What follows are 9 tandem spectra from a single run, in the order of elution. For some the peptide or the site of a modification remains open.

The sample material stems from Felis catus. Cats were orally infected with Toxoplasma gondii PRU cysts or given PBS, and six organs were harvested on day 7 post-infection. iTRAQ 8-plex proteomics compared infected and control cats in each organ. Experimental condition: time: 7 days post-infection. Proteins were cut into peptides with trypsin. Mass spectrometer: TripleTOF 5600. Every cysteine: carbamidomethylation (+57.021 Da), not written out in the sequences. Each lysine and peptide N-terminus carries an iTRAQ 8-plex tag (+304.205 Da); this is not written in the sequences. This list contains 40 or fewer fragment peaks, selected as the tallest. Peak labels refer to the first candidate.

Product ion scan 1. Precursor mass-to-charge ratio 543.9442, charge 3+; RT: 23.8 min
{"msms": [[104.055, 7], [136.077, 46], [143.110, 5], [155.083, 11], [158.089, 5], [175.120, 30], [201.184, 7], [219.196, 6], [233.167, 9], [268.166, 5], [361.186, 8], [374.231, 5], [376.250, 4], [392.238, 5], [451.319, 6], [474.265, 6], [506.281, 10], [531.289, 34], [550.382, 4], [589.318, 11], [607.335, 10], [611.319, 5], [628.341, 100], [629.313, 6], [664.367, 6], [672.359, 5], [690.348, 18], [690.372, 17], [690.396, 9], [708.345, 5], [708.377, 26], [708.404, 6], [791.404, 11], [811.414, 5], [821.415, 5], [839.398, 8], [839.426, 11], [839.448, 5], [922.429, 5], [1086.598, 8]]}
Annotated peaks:
175.120  y1
506.281  b3
589.318  b4-H2O
607.335  b4
708.345  y5
821.415  y6
Rank 1: GSGTSDLDFRDR (65%)

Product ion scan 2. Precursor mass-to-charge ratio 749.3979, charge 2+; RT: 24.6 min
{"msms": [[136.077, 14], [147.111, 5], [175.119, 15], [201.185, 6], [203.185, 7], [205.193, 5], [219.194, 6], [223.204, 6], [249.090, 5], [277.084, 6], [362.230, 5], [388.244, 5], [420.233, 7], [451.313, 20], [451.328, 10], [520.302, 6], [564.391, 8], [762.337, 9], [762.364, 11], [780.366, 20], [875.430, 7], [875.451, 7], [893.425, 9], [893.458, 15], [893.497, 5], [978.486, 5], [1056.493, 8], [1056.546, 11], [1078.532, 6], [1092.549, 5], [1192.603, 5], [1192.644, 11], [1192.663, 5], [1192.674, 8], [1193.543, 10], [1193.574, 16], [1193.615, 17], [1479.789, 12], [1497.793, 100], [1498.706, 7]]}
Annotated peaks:
175.119  y1
520.302  b2
978.486  y9
1078.532  b8-NH3
1092.549  y10
1497.793  precursor
Rank 1: TNAGFTAQLDR (70%)

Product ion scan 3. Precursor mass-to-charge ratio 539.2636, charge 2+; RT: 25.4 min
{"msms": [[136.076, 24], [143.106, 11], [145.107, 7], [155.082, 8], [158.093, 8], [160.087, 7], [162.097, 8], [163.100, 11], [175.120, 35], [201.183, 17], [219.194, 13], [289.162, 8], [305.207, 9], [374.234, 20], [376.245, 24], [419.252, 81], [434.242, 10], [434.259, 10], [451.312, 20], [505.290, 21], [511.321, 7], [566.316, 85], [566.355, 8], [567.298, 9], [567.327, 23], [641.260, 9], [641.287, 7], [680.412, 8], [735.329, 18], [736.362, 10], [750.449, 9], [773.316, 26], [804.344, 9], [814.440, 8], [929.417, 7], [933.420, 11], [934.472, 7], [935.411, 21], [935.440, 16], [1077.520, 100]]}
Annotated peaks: no assignments
Rank 1: unassigned

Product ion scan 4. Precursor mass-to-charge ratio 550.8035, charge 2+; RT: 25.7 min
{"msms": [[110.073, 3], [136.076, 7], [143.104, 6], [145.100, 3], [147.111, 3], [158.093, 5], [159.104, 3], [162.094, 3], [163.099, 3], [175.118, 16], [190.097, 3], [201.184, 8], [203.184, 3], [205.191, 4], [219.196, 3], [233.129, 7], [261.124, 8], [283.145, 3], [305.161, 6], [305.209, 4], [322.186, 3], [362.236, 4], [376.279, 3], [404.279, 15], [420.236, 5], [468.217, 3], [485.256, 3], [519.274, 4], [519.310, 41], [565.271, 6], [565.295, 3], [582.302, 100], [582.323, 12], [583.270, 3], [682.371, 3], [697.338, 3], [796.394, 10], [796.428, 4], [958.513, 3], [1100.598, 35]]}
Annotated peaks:
158.093  y1-NH3
175.118  y1
305.161  y2-NH3
322.186  y2
404.279  b1
697.338  y7
1100.598  precursor
Rank 1: VGSGSSFR (60%)

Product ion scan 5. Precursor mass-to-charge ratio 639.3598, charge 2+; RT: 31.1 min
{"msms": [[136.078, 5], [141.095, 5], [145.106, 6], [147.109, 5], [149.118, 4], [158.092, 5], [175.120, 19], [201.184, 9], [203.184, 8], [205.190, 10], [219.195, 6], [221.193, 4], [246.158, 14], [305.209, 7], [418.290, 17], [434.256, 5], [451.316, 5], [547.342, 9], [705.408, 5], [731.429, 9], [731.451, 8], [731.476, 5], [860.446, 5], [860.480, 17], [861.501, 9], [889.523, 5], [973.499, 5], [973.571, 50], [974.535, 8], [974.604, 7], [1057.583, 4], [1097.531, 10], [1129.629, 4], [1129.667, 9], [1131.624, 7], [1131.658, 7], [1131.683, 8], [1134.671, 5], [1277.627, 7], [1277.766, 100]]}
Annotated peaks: no assignments
Rank 1: no confident match

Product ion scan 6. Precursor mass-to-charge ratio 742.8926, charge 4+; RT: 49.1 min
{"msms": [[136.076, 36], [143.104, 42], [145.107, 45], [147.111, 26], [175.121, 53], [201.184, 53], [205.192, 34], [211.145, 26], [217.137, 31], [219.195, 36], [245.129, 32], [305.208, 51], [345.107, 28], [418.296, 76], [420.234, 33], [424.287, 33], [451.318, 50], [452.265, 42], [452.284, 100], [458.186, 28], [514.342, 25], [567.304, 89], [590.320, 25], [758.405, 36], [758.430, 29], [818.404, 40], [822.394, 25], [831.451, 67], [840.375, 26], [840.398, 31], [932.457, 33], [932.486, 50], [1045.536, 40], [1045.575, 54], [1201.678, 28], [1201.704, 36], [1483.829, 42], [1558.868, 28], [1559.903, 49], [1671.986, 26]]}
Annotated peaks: no assignments
Rank 1: unidentified

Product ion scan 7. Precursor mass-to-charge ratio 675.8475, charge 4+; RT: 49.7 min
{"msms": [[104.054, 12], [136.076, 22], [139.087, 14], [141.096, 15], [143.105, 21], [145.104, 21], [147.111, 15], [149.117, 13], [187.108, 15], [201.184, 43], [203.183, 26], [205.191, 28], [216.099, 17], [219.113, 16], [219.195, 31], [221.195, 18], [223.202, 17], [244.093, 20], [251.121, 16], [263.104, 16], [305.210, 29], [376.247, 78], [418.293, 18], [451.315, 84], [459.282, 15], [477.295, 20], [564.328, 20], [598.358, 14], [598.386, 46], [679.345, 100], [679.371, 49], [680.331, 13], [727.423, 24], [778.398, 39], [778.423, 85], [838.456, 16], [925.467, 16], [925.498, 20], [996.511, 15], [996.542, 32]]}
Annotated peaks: no assignments
Rank 1: no confident match

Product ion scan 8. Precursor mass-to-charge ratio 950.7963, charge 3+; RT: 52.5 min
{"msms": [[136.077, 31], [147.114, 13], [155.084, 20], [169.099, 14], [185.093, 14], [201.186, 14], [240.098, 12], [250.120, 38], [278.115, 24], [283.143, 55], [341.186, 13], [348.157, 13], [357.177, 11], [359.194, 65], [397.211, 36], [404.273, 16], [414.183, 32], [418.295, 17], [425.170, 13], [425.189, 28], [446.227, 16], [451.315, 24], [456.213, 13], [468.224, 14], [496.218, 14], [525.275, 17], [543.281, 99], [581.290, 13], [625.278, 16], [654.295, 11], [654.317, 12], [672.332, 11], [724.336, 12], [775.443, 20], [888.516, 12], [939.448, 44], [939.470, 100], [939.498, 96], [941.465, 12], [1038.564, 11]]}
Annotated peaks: no assignments
Rank 1: no confident match

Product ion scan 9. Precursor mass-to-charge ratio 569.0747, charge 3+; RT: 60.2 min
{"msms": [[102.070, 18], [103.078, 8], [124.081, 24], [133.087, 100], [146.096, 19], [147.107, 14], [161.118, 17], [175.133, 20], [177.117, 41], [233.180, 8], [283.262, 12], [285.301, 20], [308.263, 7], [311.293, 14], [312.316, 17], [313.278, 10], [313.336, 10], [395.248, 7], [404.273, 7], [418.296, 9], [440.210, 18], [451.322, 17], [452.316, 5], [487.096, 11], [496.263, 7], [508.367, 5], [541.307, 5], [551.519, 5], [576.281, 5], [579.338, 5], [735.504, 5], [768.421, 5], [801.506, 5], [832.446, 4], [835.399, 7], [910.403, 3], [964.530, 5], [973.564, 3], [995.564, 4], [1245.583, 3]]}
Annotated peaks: no assignments
Rank 1: not identified